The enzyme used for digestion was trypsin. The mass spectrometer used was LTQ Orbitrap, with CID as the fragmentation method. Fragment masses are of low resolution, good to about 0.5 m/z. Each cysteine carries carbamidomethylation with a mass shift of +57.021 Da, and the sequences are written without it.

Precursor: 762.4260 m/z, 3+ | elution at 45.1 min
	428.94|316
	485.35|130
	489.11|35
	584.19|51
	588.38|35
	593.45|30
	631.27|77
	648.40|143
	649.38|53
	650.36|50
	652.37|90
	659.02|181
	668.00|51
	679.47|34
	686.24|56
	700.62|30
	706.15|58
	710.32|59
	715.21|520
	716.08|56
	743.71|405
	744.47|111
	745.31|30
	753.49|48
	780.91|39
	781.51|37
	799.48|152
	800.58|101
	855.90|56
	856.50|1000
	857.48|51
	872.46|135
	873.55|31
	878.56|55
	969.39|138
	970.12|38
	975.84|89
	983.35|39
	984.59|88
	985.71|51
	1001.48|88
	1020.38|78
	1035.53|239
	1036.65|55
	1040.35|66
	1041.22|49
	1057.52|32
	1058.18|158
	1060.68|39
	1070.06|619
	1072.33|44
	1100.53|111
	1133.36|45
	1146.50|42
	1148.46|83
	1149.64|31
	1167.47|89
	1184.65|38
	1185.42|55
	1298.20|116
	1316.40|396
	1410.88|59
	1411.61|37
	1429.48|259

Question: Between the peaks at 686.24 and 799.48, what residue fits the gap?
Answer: A difference of 113.24 is observed; it matches leucine or isoleucine (L/I), residue mass 113.08.

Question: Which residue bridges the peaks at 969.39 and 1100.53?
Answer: The spacing comes out at 131.14. That corresponds to methionine (M), residue mass 131.04.

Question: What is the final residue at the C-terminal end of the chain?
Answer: K, lysine.

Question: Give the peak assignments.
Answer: y6 631.27 | y9 969.39 | y10 1100.53 | y14^2 743.71 | y19^2 1001.48 | y20^2 1058.18 | b7 686.24 | b8 799.48 | b11 1072.33 | b12 1185.42 | b12^2 593.45 | b13 1316.40 | b13^2 659.02 | b20^2 1020.38 | b21^2 1070.06 | b12-H2O 1167.47 | b19-H2O^2 975.84 | y8^2 or b9^2 428.94 | y9^2 or y5-H2O 485.35 | y13^2 or b14^2 715.21 | y8 or b9 856.50 | y13 or b14 1429.48

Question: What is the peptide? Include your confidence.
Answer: AVLSESVLGESLMIPQQSVAVK - 90%

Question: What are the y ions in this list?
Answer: y6, y9, y10, y14, y19 and y20.

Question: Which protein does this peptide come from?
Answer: V-type ATP synthase subunit D (ntpD, A0A136WD44, Anaerotignum neopropionicum), residues 71 to 92.

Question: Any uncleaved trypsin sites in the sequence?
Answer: No missed cleavages.